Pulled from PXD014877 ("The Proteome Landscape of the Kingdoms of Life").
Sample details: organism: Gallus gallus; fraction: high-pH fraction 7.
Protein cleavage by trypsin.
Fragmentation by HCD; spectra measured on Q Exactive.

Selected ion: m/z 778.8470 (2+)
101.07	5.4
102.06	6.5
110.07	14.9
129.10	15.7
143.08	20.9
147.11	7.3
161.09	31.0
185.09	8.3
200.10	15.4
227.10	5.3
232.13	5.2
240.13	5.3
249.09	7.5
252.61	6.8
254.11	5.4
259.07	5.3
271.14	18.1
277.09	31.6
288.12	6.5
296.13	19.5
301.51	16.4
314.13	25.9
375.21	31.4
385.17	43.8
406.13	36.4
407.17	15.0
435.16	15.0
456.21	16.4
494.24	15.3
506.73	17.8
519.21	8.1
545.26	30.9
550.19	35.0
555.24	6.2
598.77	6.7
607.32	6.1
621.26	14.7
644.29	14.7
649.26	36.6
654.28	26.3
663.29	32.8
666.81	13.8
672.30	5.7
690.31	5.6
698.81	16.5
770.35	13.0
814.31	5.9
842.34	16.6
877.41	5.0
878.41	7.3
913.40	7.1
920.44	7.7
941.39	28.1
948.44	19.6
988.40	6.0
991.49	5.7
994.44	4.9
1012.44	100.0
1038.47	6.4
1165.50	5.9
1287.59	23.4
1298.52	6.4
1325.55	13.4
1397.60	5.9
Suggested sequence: M[Oxidation]EEIGEHVAPSEAAA 99%
Chemical formula: C64H101N17O26S | Bonds covered: 10 of 14 | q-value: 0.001 | Protein match: Multifunctional protein CAD (CAD, A0A8V0Y085) | Position in protein: 616-630 | Species: Gallus gallus | Neutral mass: 1555.679 Da | Cleavage: one end was not made by the enzyme | Stretches of unproven order: M1-E2, G5-H7
Annotation:
  161.09 y2
  232.13 y3
  545.26 y6
  1038.47 y11
  277.09 b2
  406.13 b3
  519.21 b4
  842.34 b7
  941.39 b8
  1012.44 b9
  506.73 b9^2
  555.24 b10^2
  598.77 b11^2
  1325.55 b12
  663.29 b12^2
  698.81 b13^2
  143.08 y2-H2O
  259.07 b2-H2O
  877.41 b8-CH4SO
  948.44 b9-CH4SO
  994.44 b9-H2O
  654.28 b12-H2O^2
  249.09 a2
  770.35 parent-NH3^2
  185.09 PS internal
  288.12 SEA internal
  296.13 PSE-H2O internal
  314.13 PSE internal
  385.17 APSE internal
  456.21 PSEAA internal
  102.06 Imm-E
  110.07 Imm-H